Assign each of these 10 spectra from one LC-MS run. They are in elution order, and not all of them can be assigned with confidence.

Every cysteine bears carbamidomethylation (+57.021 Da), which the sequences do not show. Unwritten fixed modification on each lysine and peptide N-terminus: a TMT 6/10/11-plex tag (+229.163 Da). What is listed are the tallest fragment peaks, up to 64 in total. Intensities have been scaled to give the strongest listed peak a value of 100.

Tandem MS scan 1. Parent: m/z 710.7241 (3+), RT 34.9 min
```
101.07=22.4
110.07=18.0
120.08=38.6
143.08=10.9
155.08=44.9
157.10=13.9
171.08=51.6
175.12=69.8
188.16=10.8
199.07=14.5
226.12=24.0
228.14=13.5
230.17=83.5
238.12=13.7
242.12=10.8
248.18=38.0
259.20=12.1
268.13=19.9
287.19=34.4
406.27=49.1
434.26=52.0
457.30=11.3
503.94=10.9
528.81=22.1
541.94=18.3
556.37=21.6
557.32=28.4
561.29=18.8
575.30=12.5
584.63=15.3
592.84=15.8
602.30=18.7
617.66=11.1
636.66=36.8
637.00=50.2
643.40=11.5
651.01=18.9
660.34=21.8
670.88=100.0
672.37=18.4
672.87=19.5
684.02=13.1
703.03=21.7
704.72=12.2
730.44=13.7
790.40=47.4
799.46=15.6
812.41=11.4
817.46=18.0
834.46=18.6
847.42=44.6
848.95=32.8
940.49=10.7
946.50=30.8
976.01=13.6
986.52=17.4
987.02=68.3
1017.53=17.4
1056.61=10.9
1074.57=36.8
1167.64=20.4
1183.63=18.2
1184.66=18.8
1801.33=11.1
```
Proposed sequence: GFP(ox)GADGVAGPKGPSGER [70%] or something unlisted [30%]
Annotated peaks:
```
101.07=22.4 [unknown]
110.07=18.0 [unknown]
120.08=38.6 [F immonium]
143.08=10.9 [unknown]
155.08=44.9 [unknown]
157.10=13.9 [unknown]
171.08=51.6 [unknown]
175.12=69.8 [y1]
188.16=10.8 [unknown]
199.07=14.5 [unknown]
226.12=24.0 [int. AGP]
228.14=13.5 [int. GVA]
230.17=83.5 [intact tag]
238.12=13.7 [unknown]
242.12=10.8 [int. P(ox)GA]
248.18=38.0 [unknown]
259.20=12.1 [a1]
268.13=19.9 [unknown]
287.19=34.4 [b1]
406.27=49.1 [a2]
434.26=52.0 [b2]
457.30=11.3 [unknown]
503.94=10.9 [unknown]
528.81=22.1 [y8++]
541.94=18.3 [unknown]
556.37=21.6 [unknown]
557.32=28.4 [y9++]
561.29=18.8 [unknown]
575.30=12.5 [unknown]
584.63=15.3 [unknown]
592.84=15.8 [y10++]
602.30=18.7 [y6]
617.66=11.1 [unknown]
636.66=36.8 [unknown]
637.00=50.2 [unknown]
643.40=11.5 [unknown]
651.01=18.9 [unknown]
660.34=21.8 [unknown]
670.88=100.0 [y12++]
672.37=18.4 [unknown]
672.87=19.5 [unknown]
684.02=13.1 [unknown]
703.03=21.7 [unknown]
704.72=12.2 [precursor-H2O+++]
730.44=13.7 [unknown]
790.40=47.4 [b6]
799.46=15.6 [unknown]
812.41=11.4 [unknown]
817.46=18.0 [unknown]
834.46=18.6 [unknown]
847.42=44.6 [b7]
848.95=32.8 [y16++]
940.49=10.7 [unknown]
946.50=30.8 [unknown]
976.01=13.6 [unknown]
986.52=17.4 [unknown]
987.02=68.3 [unknown]
1017.53=17.4 [b9]
1056.61=10.9 [y8]
1074.57=36.8 [unknown]
1167.64=20.4 [y10-NH3]
1183.63=18.2 [unknown]
1184.66=18.8 [unknown]
1801.33=11.1 [unknown]
```

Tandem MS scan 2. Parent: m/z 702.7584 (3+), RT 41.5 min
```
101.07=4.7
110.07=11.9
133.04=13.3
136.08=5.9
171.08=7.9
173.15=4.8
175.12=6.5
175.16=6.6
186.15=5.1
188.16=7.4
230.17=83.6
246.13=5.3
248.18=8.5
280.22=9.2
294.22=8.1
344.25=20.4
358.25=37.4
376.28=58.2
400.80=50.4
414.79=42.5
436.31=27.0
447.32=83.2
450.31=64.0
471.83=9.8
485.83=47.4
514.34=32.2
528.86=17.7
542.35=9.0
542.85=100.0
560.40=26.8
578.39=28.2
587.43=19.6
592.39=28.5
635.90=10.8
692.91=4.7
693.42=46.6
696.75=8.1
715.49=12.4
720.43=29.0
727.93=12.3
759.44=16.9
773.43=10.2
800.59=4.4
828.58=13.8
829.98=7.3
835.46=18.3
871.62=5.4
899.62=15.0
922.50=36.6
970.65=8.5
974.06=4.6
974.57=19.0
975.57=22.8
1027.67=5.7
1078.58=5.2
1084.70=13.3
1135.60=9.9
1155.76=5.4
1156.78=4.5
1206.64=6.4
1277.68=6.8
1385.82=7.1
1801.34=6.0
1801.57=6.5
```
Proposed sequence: KQLAAGGVSDCLAK selected as M+1 [99%]
Modified residues: only the fixed ones; Explained intensity: 73%; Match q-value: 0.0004; Protein: Plasminogen (Plg, P20918)
Annotated peaks:
```
101.07=4.7 [Q immonium]
110.07=11.9 [unknown]
133.04=13.3 [C(cam) immonium]
136.08=5.9 [unknown]
171.08=7.9 [unknown]
173.15=4.8 [unknown]
175.12=6.5 [unknown]
175.16=6.6 [unknown]
186.15=5.1 [unknown]
188.16=7.4 [unknown]
230.17=83.6 [intact tag]
246.13=5.3 [unknown]
248.18=8.5 [unknown]
280.22=9.2 [unknown]
294.22=8.1 [b1++]
344.25=20.4 [unknown]
358.25=37.4 [b2++]
376.28=58.2 [y1]
400.80=50.4 [unknown]
414.79=42.5 [b3++]
436.31=27.0 [unknown]
447.32=83.2 [y2]
450.31=64.0 [b4++]
471.83=9.8 [unknown]
485.83=47.4 [b5++]
514.34=32.2 [b6++]
528.86=17.7 [unknown]
542.35=9.0 [unknown]
542.85=100.0 [b7++]
560.40=26.8 [y3]
578.39=28.2 [unknown]
587.43=19.6 [b1]
592.39=28.5 [b8++]
635.90=10.8 [b9++]
692.91=4.7 [unknown]
693.42=46.6 [b10++]
696.75=8.1 [precursor-NH3+++]
715.49=12.4 [b2]
720.43=29.0 [y4]
727.93=12.3 [unknown]
759.44=16.9 [unknown]
773.43=10.2 [b11++]
800.59=4.4 [a3]
828.58=13.8 [b3]
829.98=7.3 [b12++]
835.46=18.3 [y5]
871.62=5.4 [a4]
899.62=15.0 [b4]
922.50=36.6 [y6]
970.65=8.5 [b5]
974.06=4.6 [unknown]
974.57=19.0 [unknown]
975.57=22.8 [unknown]
1027.67=5.7 [b6]
1078.58=5.2 [y8]
1084.70=13.3 [b7]
1135.60=9.9 [y9]
1155.76=5.4 [unknown]
1156.78=4.5 [unknown]
1206.64=6.4 [y10]
1277.68=6.8 [y11]
1385.82=7.1 [b10]
1801.34=6.0 [unknown]
1801.57=6.5 [unknown]
```

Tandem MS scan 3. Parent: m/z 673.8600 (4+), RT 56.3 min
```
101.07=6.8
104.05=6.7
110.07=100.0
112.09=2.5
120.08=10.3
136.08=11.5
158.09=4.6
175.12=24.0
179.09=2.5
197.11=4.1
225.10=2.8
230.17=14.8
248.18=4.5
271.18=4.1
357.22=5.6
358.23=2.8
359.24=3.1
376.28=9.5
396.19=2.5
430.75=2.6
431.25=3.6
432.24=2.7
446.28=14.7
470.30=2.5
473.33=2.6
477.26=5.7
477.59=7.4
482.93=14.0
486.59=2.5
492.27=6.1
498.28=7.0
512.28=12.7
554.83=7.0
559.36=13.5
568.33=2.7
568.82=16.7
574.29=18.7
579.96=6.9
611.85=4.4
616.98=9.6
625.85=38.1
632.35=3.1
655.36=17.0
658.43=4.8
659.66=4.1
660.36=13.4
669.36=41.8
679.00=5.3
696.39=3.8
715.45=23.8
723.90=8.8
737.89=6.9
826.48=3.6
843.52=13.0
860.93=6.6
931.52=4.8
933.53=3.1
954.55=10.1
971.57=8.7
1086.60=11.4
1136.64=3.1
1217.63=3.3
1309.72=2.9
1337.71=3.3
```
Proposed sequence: TRPEFYLNSHMDQQGVISAIR selected as M+1 [99%]
Modified residues: only the fixed ones; Explained intensity: 80%; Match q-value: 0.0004; Protein: Collagen alpha-3(VI) chain (Col6a3, E9PWQ3)
Annotated peaks:
```
101.07=6.8 [Q immonium]
104.05=6.7 [M immonium]
110.07=100.0 [H immonium]
112.09=2.5 [R-NH3 immonium]
120.08=10.3 [F immonium]
136.08=11.5 [Y immonium]
158.09=4.6 [y1-NH3]
175.12=24.0 [y1]
179.09=2.5 [unknown]
197.11=4.1 [int. SH-CO]
225.10=2.8 [int. SH]
230.17=14.8 [intact tag]
248.18=4.5 [unknown]
271.18=4.1 [y2-NH3]
357.22=5.6 [b4++]
358.23=2.8 [y7++]
359.24=3.1 [y3]
376.28=9.5 [unknown]
396.19=2.5 [unknown]
430.75=2.6 [b5++]
431.25=3.6 [b5++ M+1]
432.24=2.7 [unknown]
446.28=14.7 [y4]
470.30=2.5 [b2-NH3]
473.33=2.6 [unknown]
477.26=5.7 [unknown]
477.59=7.4 [unknown]
482.93=14.0 [unknown]
486.59=2.5 [unknown]
492.27=6.1 [b10+++]
498.28=7.0 [unknown]
512.28=12.7 [b6++]
554.83=7.0 [unknown]
559.36=13.5 [y5]
568.33=2.7 [unknown]
568.82=16.7 [b7++]
574.29=18.7 [b12+++]
579.96=6.9 [unknown]
611.85=4.4 [unknown]
616.98=9.6 [b13+++]
625.85=38.1 [b8++]
632.35=3.1 [unknown]
655.36=17.0 [unknown]
658.43=4.8 [y6]
659.66=4.1 [b14+++]
660.36=13.4 [b9-H2O++]
669.36=41.8 [b9++]
679.00=5.3 [unknown]
696.39=3.8 [b4-NH3]
715.45=23.8 [y7]
723.90=8.8 [unknown]
737.89=6.9 [b10++]
826.48=3.6 [y8-NH3]
843.52=13.0 [y8]
860.93=6.6 [b12++]
931.52=4.8 [unknown]
933.53=3.1 [unknown]
954.55=10.1 [y9-NH3]
971.57=8.7 [y9]
1086.60=11.4 [y10]
1136.64=3.1 [b7]
1217.63=3.3 [y11]
1309.72=2.9 [a9]
1337.71=3.3 [b9]
```

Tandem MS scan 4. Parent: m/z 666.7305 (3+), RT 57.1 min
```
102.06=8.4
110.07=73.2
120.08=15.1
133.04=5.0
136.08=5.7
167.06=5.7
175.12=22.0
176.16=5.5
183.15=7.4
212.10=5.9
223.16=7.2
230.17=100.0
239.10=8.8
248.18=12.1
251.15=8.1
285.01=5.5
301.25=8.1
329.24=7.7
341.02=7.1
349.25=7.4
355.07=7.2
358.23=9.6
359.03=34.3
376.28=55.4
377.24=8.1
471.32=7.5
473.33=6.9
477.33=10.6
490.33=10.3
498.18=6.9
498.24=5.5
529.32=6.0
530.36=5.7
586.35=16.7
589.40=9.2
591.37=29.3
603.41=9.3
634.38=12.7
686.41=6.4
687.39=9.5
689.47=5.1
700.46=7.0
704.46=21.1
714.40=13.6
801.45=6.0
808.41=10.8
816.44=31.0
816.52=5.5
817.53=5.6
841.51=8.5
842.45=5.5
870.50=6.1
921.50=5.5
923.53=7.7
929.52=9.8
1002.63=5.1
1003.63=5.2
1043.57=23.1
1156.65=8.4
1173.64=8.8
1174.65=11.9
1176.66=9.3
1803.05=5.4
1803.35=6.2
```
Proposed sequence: QLDTEINLHLNTK selected as M+1 [90%]
Modified residues: only the fixed ones; Explained intensity: 51%; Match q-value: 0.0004; Protein: Nucleoprotein TPR (Tpr, F6ZDS4)
Annotated peaks:
```
102.06=8.4 [E immonium]
110.07=73.2 [H immonium]
120.08=15.1 [unknown]
133.04=5.0 [unknown]
136.08=5.7 [unknown]
167.06=5.7 [unknown]
175.12=22.0 [unknown]
176.16=5.5 [unknown]
183.15=7.4 [unknown]
212.10=5.9 [unknown]
223.16=7.2 [unknown]
230.17=100.0 [intact tag]
239.10=8.8 [unknown]
248.18=12.1 [unknown]
251.15=8.1 [unknown]
285.01=5.5 [unknown]
301.25=8.1 [unknown]
329.24=7.7 [unknown]
341.02=7.1 [unknown]
349.25=7.4 [unknown]
355.07=7.2 [unknown]
358.23=9.6 [b1]
359.03=34.3 [unknown]
376.28=55.4 [y1]
377.24=8.1 [unknown]
471.32=7.5 [b2]
473.33=6.9 [unknown]
477.33=10.6 [y2]
490.33=10.3 [unknown]
498.18=6.9 [unknown]
498.24=5.5 [unknown]
529.32=6.0 [unknown]
530.36=5.7 [unknown]
586.35=16.7 [b3]
589.40=9.2 [unknown]
591.37=29.3 [y3]
603.41=9.3 [unknown]
634.38=12.7 [unknown]
686.41=6.4 [unknown]
687.39=9.5 [b4]
689.47=5.1 [unknown]
700.46=7.0 [unknown]
704.46=21.1 [y4]
714.40=13.6 [unknown]
801.45=6.0 [unknown]
808.41=10.8 [unknown]
816.44=31.0 [b5]
816.52=5.5 [unknown]
817.53=5.6 [unknown]
841.51=8.5 [y5]
842.45=5.5 [unknown]
870.50=6.1 [unknown]
921.50=5.5 [unknown]
923.53=7.7 [unknown]
929.52=9.8 [b6]
1002.63=5.1 [unknown]
1003.63=5.2 [unknown]
1043.57=23.1 [b7]
1156.65=8.4 [b8]
1173.64=8.8 [unknown]
1174.65=11.9 [unknown]
1176.66=9.3 [unknown]
1803.05=5.4 [unknown]
1803.35=6.2 [unknown]
```

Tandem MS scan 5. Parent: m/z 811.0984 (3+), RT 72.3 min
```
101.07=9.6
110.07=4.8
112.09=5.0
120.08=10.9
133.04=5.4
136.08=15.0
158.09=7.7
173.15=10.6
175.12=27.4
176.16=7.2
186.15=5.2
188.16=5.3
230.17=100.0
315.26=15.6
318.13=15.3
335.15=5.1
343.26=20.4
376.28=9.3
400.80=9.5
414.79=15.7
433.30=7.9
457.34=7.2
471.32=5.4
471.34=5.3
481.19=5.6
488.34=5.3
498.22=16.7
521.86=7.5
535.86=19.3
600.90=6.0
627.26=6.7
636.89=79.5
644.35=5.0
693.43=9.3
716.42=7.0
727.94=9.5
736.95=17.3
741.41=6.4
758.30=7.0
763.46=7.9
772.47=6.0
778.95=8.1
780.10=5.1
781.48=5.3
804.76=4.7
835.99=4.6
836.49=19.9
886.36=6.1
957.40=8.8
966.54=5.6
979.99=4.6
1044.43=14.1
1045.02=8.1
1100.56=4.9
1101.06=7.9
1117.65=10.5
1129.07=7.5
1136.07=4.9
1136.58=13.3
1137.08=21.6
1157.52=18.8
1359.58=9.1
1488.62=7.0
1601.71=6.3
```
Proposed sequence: IQKLESDISAQMEYCR selected as M+2 [99%]
Modified residues: only the fixed ones; Explained intensity: 71%; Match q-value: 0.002; Protein: Fibrinogen beta chain (Fgb, Q8K0E8)
Annotated peaks:
```
101.07=9.6 [Q immonium]
110.07=4.8 [unknown]
112.09=5.0 [R-NH3 immonium]
120.08=10.9 [unknown]
133.04=5.4 [C(cam) immonium]
136.08=15.0 [Y immonium]
158.09=7.7 [y1-NH3]
173.15=10.6 [unknown]
175.12=27.4 [y1]
176.16=7.2 [unknown]
186.15=5.2 [unknown]
188.16=5.3 [unknown]
230.17=100.0 [intact tag]
315.26=15.6 [a1]
318.13=15.3 [y2-NH3]
335.15=5.1 [y2]
343.26=20.4 [b1]
376.28=9.3 [unknown]
400.80=9.5 [unknown]
414.79=15.7 [b3++]
433.30=7.9 [unknown]
457.34=7.2 [unknown]
471.32=5.4 [b2]
471.34=5.3 [b4++]
481.19=5.6 [y3-NH3]
488.34=5.3 [unknown]
498.22=16.7 [y3]
521.86=7.5 [unknown]
535.86=19.3 [b5++]
600.90=6.0 [unknown]
627.26=6.7 [y4]
636.89=79.5 [b7++]
644.35=5.0 [unknown]
693.43=9.3 [b8++]
716.42=7.0 [unknown]
727.94=9.5 [b9-H2O++]
736.95=17.3 [b9++]
741.41=6.4 [unknown]
758.30=7.0 [y5]
763.46=7.9 [b10-H2O++]
772.47=6.0 [b10++]
778.95=8.1 [unknown]
780.10=5.1 [unknown]
781.48=5.3 [unknown]
804.76=4.7 [precursor-NH3+++]
835.99=4.6 [unknown]
836.49=19.9 [b11++]
886.36=6.1 [y6]
957.40=8.8 [y7]
966.54=5.6 [b13++]
979.99=4.6 [y14++]
1044.43=14.1 [y8]
1045.02=8.1 [unknown]
1100.56=4.9 [unknown]
1101.06=7.9 [unknown]
1117.65=10.5 [unknown]
1129.07=7.5 [unknown]
1136.07=4.9 [unknown]
1136.58=13.3 [unknown]
1137.08=21.6 [unknown]
1157.52=18.8 [y9]
1359.58=9.1 [y11]
1488.62=7.0 [y12]
1601.71=6.3 [y13]
```

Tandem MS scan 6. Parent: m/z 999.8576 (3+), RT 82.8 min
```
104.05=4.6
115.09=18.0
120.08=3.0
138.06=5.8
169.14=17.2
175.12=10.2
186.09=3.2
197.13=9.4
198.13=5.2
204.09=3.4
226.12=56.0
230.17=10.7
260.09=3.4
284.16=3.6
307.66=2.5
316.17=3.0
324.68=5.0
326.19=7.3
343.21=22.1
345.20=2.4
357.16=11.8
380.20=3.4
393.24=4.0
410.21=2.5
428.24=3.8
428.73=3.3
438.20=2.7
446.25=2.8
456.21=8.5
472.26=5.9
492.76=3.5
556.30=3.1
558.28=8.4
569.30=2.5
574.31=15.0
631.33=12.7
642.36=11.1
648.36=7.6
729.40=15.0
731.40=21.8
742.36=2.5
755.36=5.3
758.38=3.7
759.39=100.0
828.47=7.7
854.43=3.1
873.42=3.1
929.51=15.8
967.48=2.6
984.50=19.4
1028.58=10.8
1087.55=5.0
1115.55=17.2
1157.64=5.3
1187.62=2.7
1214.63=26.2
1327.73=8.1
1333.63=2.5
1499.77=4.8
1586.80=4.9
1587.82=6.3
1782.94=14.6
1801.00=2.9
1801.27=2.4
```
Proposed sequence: DTQGQPQMVPVSGDLGEVTVSGLEPAR selected as M+1 [99%]
Modified residues: only the fixed ones; Explained intensity: 77%; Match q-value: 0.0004
Annotated peaks:
```
104.05=4.6 [M immonium]
115.09=18.0 [unknown]
120.08=3.0 [unknown]
138.06=5.8 [unknown]
169.14=17.2 [int. VP-CO]
175.12=10.2 [y1]
186.09=3.2 [int. QG]
197.13=9.4 [int. VP]
198.13=5.2 [int. QP-CO]
204.09=3.4 [unknown]
226.12=56.0 [int. QP]
230.17=10.7 [intact tag]
260.09=3.4 [int. SGD]
284.16=3.6 [int. PVS]
307.66=2.5 [unknown]
316.17=3.0 [unknown]
324.68=5.0 [unknown]
326.19=7.3 [y3-NH3]
343.21=22.1 [y3]
345.20=2.4 [b1]
357.16=11.8 [int. PQM]
380.20=3.4 [unknown]
393.24=4.0 [unknown]
410.21=2.5 [unknown]
428.24=3.8 [b2-H2O]
428.73=3.3 [unknown]
438.20=2.7 [unknown]
446.25=2.8 [b2]
456.21=8.5 [int. PVSGD]
472.26=5.9 [y4]
492.76=3.5 [unknown]
556.30=3.1 [b3-H2O]
558.28=8.4 [unknown]
569.30=2.5 [int. PVSGDL]
574.31=15.0 [b3]
631.33=12.7 [b4]
642.36=11.1 [y6]
648.36=7.6 [unknown]
729.40=15.0 [y7]
731.40=21.8 [a5]
742.36=2.5 [b5-NH3]
755.36=5.3 [unknown]
758.38=3.7 [unknown]
759.39=100.0 [b5]
828.47=7.7 [y8]
854.43=3.1 [unknown]
873.42=3.1 [unknown]
929.51=15.8 [y9]
967.48=2.6 [b7-NH3]
984.50=19.4 [b7]
1028.58=10.8 [y10]
1087.55=5.0 [a8]
1115.55=17.2 [b8]
1157.64=5.3 [y11]
1187.62=2.7 [unknown]
1214.63=26.2 [unknown]
1327.73=8.1 [y13]
1333.63=2.5 [unknown]
1499.77=4.8 [unknown]
1586.80=4.9 [unknown]
1587.82=6.3 [unknown]
1782.94=14.6 [y18]
1801.00=2.9 [unknown]
1801.27=2.4 [unknown]
```

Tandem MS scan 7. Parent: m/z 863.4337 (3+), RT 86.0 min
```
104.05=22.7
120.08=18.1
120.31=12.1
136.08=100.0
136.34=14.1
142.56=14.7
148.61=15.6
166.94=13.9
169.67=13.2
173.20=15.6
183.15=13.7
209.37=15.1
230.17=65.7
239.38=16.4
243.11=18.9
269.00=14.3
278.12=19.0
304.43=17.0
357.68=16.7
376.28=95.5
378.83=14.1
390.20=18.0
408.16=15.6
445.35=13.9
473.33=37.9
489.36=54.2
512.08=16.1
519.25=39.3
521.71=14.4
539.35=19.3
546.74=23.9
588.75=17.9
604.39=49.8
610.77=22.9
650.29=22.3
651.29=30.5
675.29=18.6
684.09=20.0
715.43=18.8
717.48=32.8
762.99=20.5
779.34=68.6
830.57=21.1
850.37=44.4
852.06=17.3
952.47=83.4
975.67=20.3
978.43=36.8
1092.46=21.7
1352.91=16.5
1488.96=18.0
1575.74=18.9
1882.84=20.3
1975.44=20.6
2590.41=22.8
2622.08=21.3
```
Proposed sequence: CEMEAQNQEYNMLLDIK selected as M+1 [98%]
Modified residues: only the fixed ones; Explained intensity: 49%; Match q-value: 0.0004; Protein: Keratin, type I cytoskeletal 15 (Krt15, Q61414)
Annotated peaks:
```
104.05=22.7 [M immonium]
120.08=18.1 [unknown]
120.31=12.1 [unknown]
136.08=100.0 [Y immonium]
136.34=14.1 [unknown]
142.56=14.7 [unknown]
148.61=15.6 [unknown]
166.94=13.9 [unknown]
169.67=13.2 [unknown]
173.20=15.6 [unknown]
183.15=13.7 [unknown]
209.37=15.1 [unknown]
230.17=65.7 [intact tag]
239.38=16.4 [unknown]
243.11=18.9 [int. QN]
269.00=14.3 [unknown]
278.12=19.0 [int. YN]
304.43=17.0 [unknown]
357.68=16.7 [unknown]
376.28=95.5 [y1]
378.83=14.1 [unknown]
390.20=18.0 [b1]
408.16=15.6 [unknown]
445.35=13.9 [unknown]
473.33=37.9 [unknown]
489.36=54.2 [y2]
512.08=16.1 [unknown]
519.25=39.3 [b2]
521.71=14.4 [unknown]
539.35=19.3 [unknown]
546.74=23.9 [unknown]
588.75=17.9 [unknown]
604.39=49.8 [y3]
610.77=22.9 [unknown]
650.29=22.3 [b3]
651.29=30.5 [b3 M+1]
675.29=18.6 [unknown]
684.09=20.0 [unknown]
715.43=18.8 [unknown]
717.48=32.8 [y4]
762.99=20.5 [unknown]
779.34=68.6 [b4]
830.57=21.1 [y5]
850.37=44.4 [b5]
852.06=17.3 [unknown]
952.47=83.4 [unknown]
975.67=20.3 [unknown]
978.43=36.8 [b6]
1092.46=21.7 [unknown]
1352.91=16.5 [unknown]
1488.96=18.0 [unknown]
1575.74=18.9 [unknown]
1882.84=20.3 [unknown]
1975.44=20.6 [unknown]
2590.41=22.8 [unknown]
2622.08=21.3 [unknown]
```

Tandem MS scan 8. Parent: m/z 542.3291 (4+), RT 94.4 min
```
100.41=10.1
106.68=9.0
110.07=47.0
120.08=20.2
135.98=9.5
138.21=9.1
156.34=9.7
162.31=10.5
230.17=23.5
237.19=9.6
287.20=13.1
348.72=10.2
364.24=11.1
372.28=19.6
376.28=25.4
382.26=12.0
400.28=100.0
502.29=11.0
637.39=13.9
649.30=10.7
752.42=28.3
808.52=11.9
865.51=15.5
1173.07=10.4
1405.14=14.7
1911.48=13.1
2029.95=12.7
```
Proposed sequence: GLPPTLLELHLDFNK selected as M+1 [99%]
Modified residues: only the fixed ones; Explained intensity: 67%; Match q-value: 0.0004; Protein: Asporin (Aspn, Q99MQ4)
Annotated peaks:
```
100.41=10.1 [unknown]
106.68=9.0 [unknown]
110.07=47.0 [H immonium]
120.08=20.2 [F immonium]
135.98=9.5 [unknown]
138.21=9.1 [unknown]
156.34=9.7 [unknown]
162.31=10.5 [unknown]
230.17=23.5 [intact tag]
237.19=9.6 [unknown]
287.20=13.1 [b1]
348.72=10.2 [unknown]
364.24=11.1 [unknown]
372.28=19.6 [a2]
376.28=25.4 [y1]
382.26=12.0 [b2-H2O]
400.28=100.0 [b2]
502.29=11.0 [unknown]
637.39=13.9 [y3]
649.30=10.7 [unknown]
752.42=28.3 [y4]
808.52=11.9 [b6]
865.51=15.5 [y5]
1173.07=10.4 [unknown]
1405.14=14.7 [unknown]
1911.48=13.1 [unknown]
2029.95=12.7 [unknown]
```

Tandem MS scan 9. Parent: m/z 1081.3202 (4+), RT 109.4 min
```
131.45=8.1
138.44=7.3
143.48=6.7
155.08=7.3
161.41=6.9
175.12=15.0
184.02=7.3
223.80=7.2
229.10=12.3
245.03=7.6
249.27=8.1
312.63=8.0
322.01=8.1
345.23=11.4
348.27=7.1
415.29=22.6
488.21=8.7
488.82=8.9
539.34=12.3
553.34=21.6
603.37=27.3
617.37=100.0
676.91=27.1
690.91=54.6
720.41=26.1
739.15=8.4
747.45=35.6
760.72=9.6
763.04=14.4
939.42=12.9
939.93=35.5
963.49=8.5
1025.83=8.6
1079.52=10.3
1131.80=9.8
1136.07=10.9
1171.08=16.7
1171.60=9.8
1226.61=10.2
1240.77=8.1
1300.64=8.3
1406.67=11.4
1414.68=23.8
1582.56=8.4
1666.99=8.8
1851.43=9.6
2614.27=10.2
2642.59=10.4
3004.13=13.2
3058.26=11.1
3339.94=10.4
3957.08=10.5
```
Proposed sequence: KIEFEQFLPMMQAISNNKDQGGYEDFVEGLR selected as M+1 [35%] or KIEFEQFLPMMQAISN(deam)NKDQGGYEDFVEGLR [25%] or KIEFEQFLPMMQAISNN(deam)KDQGGYEDFVEGLR [25%] or something unlisted [15%]
Annotated peaks (top candidate):
```
131.45=8.1 [unknown]
138.44=7.3 [unknown]
143.48=6.7 [unknown]
155.08=7.3 [unknown]
161.41=6.9 [unknown]
175.12=15.0 [y1]
184.02=7.3 [unknown]
223.80=7.2 [unknown]
229.10=12.3 [int. PM]
245.03=7.6 [unknown]
249.27=8.1 [unknown]
312.63=8.0 [unknown]
322.01=8.1 [unknown]
345.23=11.4 [y3]
348.27=7.1 [unknown]
415.29=22.6 [b3++]
488.21=8.7 [int. PMMQ]
488.82=8.9 [b4++]
539.34=12.3 [unknown]
553.34=21.6 [b5++]
603.37=27.3 [unknown]
617.37=100.0 [b6++]
676.91=27.1 [unknown]
690.91=54.6 [b7++]
720.41=26.1 [y6]
739.15=8.4 [unknown]
747.45=35.6 [b8++]
760.72=9.6 [unknown]
763.04=14.4 [unknown]
939.42=12.9 [unknown]
939.93=35.5 [unknown]
963.49=8.5 [unknown]
1025.83=8.6 [unknown]
1079.52=10.3 [unknown]
1131.80=9.8 [unknown]
1136.07=10.9 [unknown]
1171.08=16.7 [y19++]
1171.60=9.8 [unknown]
1226.61=10.2 [y20-NH3++]
1240.77=8.1 [unknown]
1300.64=8.3 [y21++]
1406.67=11.4 [unknown]
1414.68=23.8 [y23++]
1582.56=8.4 [unknown]
1666.99=8.8 [unknown]
1851.43=9.6 [unknown]
2614.27=10.2 [unknown]
2642.59=10.4 [unknown]
3004.13=13.2 [unknown]
3058.26=11.1 [unknown]
3339.94=10.4 [unknown]
3957.08=10.5 [unknown]
```

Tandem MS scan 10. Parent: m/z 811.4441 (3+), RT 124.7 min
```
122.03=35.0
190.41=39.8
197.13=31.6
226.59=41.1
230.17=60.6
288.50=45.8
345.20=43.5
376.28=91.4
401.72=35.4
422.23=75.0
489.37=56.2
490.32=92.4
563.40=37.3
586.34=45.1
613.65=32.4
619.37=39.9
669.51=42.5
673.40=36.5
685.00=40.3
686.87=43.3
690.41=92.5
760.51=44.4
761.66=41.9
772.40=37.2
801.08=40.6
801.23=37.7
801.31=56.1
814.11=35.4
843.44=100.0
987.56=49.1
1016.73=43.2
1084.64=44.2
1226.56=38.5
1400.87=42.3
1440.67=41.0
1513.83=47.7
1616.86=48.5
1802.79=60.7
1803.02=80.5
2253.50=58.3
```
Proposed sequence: N(deam)LQQEISDLTEQIAEGGK [90%]
Modified residues: deamidation on N1; Explained intensity: 30%; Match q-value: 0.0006
Annotated peaks:
```
122.03=35.0 [unknown]
190.41=39.8 [unknown]
197.13=31.6 [unknown]
226.59=41.1 [unknown]
230.17=60.6 [intact tag]
288.50=45.8 [unknown]
345.20=43.5 [b1]
376.28=91.4 [y1]
401.72=35.4 [unknown]
422.23=75.0 [unknown]
489.37=56.2 [unknown]
490.32=92.4 [y3]
563.40=37.3 [unknown]
586.34=45.1 [b3]
613.65=32.4 [unknown]
619.37=39.9 [y4]
669.51=42.5 [unknown]
673.40=36.5 [unknown]
685.00=40.3 [unknown]
686.87=43.3 [y11-NH3++]
690.41=92.5 [y5]
760.51=44.4 [unknown]
761.66=41.9 [unknown]
772.40=37.2 [unknown]
801.08=40.6 [unknown]
801.23=37.7 [unknown]
801.31=56.1 [unknown]
814.11=35.4 [unknown]
843.44=100.0 [b5]
987.56=49.1 [unknown]
1016.73=43.2 [unknown]
1084.64=44.2 [unknown]
1226.56=38.5 [unknown]
1400.87=42.3 [unknown]
1440.67=41.0 [unknown]
1513.83=47.7 [unknown]
1616.86=48.5 [unknown]
1802.79=60.7 [unknown]
1803.02=80.5 [unknown]
2253.50=58.3 [unknown]
```

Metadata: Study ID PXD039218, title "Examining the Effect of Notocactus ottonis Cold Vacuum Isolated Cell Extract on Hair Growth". Experimental condition: organism: Mus musculus; material: skin; treatment: vehicle (propylene glycol, ethanol, water); time: 1 week; fraction: 4. Digest: trypsin. MS/MS on Q Exactive, fragmentation by HCD.